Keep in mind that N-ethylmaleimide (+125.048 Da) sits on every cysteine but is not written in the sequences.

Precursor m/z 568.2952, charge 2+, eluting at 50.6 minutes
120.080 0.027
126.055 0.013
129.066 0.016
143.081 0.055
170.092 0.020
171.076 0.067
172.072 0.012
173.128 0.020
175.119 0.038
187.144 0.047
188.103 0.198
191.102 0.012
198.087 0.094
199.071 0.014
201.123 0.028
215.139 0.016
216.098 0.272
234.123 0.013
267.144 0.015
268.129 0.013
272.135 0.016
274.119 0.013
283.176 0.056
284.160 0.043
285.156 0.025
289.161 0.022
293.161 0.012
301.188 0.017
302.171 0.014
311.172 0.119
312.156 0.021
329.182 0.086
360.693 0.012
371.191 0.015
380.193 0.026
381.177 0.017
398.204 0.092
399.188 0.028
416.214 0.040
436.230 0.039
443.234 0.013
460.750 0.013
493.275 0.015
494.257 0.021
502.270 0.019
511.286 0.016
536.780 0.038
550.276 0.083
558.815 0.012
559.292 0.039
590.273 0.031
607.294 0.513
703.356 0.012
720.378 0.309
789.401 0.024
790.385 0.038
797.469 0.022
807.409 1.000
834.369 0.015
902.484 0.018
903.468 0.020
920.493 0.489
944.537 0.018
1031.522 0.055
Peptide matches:
* NTLSLGNFNR (very high, 99%)
Formula: C48H78N16O16
Mass error: -2.0 ppm
Explained intensity: 87%
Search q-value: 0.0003
Observed mass: 1134.576 Da
Residues whose order the peaks leave open: N1-T2
Labelled peaks: 807.409 = y7; 607.294 = y5; 920.493 = y8; 720.378 = y6; 216.098 = b2; 188.103 = a2; 311.172 = b3-H2O; 198.087 = b2-H2O; 398.204 = b4-H2O; 329.182 = b3; 550.276 = y4; 187.144 = int TL-CO; 284.160 = int TLS-H2O; 416.214 = b4; 436.230 = y3; 559.292 = precursor-H2O++; 175.119 = y1; 790.385 = y7-NH3; 590.273 = y5-NH3; 399.188 = b4-NH3; 201.123 = int LS; 120.080 = immonium F; 285.156 = int LGN; 789.401 = y7-H2O; 289.161 = y2; 312.156 = b3-NH3; 173.128 = int LS-CO; 903.468 = y8-NH3; 502.270 = y9-H2O++; 902.484 = y8-H2O; 301.188 = a3; 511.286 = b5-H2O; 215.139 = int TL; 272.135 = y2-NH3; 199.071 = b2-NH3; 302.171 = int TLS; 460.750 = y8++; 172.072 = int GN; 703.356 = y6-NH3; 360.693 = y6++

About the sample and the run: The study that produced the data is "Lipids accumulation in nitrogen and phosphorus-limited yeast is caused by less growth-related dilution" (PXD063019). Species in the dataset: Yarrowia lipolytica and Rhodotorula toruloides. Sample conditions: strain: IFO0880; material: cells; method: label-free data-dependent acquisition, Orbitrap Fusion Lumos. Proteins were cut into peptides with trypsin. Fragmented by HCD.